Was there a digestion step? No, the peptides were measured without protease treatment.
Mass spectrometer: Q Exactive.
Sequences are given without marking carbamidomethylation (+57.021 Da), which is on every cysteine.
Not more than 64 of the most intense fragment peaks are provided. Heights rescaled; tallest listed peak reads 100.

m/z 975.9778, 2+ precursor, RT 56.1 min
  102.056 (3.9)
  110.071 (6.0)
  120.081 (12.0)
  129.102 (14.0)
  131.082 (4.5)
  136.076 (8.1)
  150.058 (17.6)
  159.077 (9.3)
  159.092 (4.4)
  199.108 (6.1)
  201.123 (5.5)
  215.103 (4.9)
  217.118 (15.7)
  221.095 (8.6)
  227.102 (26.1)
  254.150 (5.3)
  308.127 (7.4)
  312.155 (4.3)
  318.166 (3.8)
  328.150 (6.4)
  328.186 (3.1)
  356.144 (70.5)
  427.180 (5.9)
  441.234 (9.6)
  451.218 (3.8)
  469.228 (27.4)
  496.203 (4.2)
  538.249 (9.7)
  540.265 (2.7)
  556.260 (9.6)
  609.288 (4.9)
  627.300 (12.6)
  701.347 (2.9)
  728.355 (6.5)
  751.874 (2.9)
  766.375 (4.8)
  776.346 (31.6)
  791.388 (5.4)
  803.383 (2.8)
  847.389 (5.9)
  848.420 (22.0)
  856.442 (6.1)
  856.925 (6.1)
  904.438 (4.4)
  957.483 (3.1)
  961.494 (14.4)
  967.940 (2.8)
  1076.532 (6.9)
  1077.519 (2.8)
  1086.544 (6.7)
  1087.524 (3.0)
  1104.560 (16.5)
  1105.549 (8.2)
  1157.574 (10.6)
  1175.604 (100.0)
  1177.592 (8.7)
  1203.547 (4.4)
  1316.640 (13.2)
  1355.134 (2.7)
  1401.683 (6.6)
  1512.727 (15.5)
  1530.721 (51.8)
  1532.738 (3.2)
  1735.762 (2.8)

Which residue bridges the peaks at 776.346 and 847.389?
Here the gap is 71.043, a match for alanine (A) with its residue mass of 71.037.

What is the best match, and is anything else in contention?
  VDIGGGQTKTFAPEEISAM, 0.99

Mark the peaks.
Imm-E 102.056, Imm-F 120.081, internal SA-28 131.082, y1 150.058, internal SA 159.077, internal PE-28 199.108, internal IS 201.123, b2 215.103, y2 221.095, internal PE 227.102, y3 308.127, b3 328.186, internal PEE 356.144, internal APEE 427.180, internal PEEI 469.228, internal PEEIS 556.260, b7-18 609.288, b7 627.300, b14(2+) 701.347, b8 728.355, y7 776.346, y16-18(2+) 803.383, y8 847.389, b9 856.442, b17-18(2+) 856.925, b10 957.483, b11-18 1086.544, b11-17 1087.524, b11 1104.560, b12-18 1157.574, b12 1175.604, b14 1401.683, b15-18 1512.727, b15 1530.721

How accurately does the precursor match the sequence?
Calc. m/z 975.9775, error +0.3 ppm.

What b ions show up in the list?
b2, b3, b7, b8, b9, b10, b11, b12, b14 and b15.

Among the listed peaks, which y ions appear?
y1, y2, y3, y7 and y8.